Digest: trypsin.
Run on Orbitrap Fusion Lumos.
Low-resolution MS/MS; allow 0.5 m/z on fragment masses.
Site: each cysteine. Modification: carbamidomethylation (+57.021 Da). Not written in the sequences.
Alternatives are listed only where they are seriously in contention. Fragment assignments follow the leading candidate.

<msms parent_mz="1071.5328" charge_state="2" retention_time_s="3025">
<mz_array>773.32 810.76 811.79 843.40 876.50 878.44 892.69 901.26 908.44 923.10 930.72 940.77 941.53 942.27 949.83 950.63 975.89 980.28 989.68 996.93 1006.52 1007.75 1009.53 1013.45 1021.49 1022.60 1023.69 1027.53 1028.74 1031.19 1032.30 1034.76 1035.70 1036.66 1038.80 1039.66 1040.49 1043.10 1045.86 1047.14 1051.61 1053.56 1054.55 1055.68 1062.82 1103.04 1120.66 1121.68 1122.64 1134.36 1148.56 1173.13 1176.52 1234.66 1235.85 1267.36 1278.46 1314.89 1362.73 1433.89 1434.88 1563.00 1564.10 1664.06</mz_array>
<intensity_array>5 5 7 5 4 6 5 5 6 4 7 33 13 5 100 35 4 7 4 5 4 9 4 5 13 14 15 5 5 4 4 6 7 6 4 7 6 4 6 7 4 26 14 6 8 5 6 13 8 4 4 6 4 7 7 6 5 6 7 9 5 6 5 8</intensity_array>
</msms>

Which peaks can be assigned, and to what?
1022.60 (y9), 1121.68 (y10 +V), 1362.73 (y12 +QI), 1433.89 (y13 +A), 1664.06 (y15 +TE), 949.83 (y17^2 +PH), 1021.49 (b9), 1120.66 (b10 +V), 940.77 (y17-18^2), 1122.64 (y10+i), 1434.88 (y13+i)

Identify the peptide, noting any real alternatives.
IMPHTEAQIVNMETGELTK
Confidence: 0.99

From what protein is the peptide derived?
Medium-chain acyl-CoA ligase ACSF2, mitochondrial (Acsf2, Q499N5), residues 436 to 454 (not unique: other genes encoding it, 1).

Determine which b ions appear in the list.
b9 and b10.